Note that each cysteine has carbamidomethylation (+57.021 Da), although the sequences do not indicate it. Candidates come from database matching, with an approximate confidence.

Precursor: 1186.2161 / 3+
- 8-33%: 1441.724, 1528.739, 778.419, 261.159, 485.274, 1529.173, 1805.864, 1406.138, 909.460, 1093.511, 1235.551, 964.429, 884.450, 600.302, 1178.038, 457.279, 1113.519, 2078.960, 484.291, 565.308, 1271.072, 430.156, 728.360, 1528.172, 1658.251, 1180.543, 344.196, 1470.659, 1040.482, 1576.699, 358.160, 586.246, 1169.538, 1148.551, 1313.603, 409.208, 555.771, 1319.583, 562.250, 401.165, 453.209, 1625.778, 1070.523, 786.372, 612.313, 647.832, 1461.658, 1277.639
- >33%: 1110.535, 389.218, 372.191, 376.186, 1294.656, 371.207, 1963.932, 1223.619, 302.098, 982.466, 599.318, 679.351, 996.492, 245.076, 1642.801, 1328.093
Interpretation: QIFLDEGVNADEFDGTYNSFAINSMVNRFDK
How sure: 0.99
Molecular formula: C157H230N40O53S
Monoisotopic mass: 3555.6253 Da
Explained intensity: 88%
Bond coverage: 24 of 30
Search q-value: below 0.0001
Source protein: Thiol:disulfide interchange protein (dsbA, B6ENZ4)
Location: 135-165
Taxon: Aliivibrio salmonicida
Precursor neutral mass: 3555.626 Da
Residues the ladder does not order: Q1-I2, G7-V8, G15-T16, N18-S19, F29-K31
Ions assigned:
  1110.54 y9+
  389.22 b3+
  372.19 b3-NH3+
  376.19 internal-FLD
  1294.66 y11+
  371.21 b3-H2O+
  1963.93 y17+
  1223.62 y10+
  302.10 internal-DEG
  982.47 y17++
  599.32 b5-H2O+
  679.35 y5+
  996.49 y8+
  245.08 internal-DE
  1642.80 y14+
  1328.09 y23++
  1441.72 y12+
  778.42 y6+
  261.16 internal-IF
  485.27 b4-NH3+
  1805.86 y15+
  1406.14 y25++
  909.46 y7+
  1093.51 y9-NH3+
  1235.55 y21++
  884.45 b8-H2O+
  600.30 b5-NH3+
  1178.04 y20++
  1113.52 y19++
  2078.96 y18+
  484.29 b4-H2O+
  565.31 y4+
  1271.07 y22++
  430.16 internal-NADE
  728.36 b6-H2O+
  1528.17 y27++
  1658.25 y29++
  1180.54 p-NH3+++
  1470.66 y26++
  358.16 internal-LDE
  1313.60 b12-H2O+
  409.21 y3+
  555.77 y9++
  1319.58 y23-NH3++
  401.17 internal-DEGV
  1625.78 y14-NH3+
  1070.52 b10-NH3+
  786.37 b7-NH3+
  612.31 y10++
  647.83 y11++
  1461.66 b13-NH3+
  1277.64 y11-NH3+

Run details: The sample was sourced from Aliivibrio salmonicida LFI1238. The sample: strain: LFI1238; medium: minimal medium with 1% beta-chitin as sole carbon source; time: mid-exponential phase. Cleavage enzyme: trypsin. Measured on Q Exactive (HCD).